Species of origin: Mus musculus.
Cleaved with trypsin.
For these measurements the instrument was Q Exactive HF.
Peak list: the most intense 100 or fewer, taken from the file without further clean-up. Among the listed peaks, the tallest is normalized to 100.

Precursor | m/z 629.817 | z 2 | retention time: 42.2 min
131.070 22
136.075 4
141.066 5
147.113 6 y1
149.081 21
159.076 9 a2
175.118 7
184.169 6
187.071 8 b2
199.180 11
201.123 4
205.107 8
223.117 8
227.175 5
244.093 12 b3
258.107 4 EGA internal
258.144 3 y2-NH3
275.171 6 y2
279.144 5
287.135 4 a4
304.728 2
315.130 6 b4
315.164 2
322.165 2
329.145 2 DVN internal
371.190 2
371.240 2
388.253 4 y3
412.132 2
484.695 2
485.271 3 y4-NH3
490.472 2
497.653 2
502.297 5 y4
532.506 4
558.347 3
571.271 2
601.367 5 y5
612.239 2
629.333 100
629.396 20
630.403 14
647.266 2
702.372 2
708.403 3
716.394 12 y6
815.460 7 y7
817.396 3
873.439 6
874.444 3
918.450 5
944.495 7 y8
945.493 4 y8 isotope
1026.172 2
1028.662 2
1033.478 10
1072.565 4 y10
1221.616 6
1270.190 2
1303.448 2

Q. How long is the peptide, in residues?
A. Its length is 12 residues.

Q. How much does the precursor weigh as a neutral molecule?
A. It is 1257.619 Da, since (m/z − 1.00728) × 2 gives that value.

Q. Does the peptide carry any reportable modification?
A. None to report.

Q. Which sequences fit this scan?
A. GEGAEVDVNLQK [99%]

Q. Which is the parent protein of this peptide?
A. AHNAK nucleoprotein (Ahnak, E9Q616), residues 1644 to 1655.

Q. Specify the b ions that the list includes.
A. b2, b3 and b4.

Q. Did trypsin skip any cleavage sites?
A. Missed sites: 0.

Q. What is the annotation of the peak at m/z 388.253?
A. The peak at m/z 388.253 belongs to y3, i.e. the last 3 residues (LQK), charge 1+.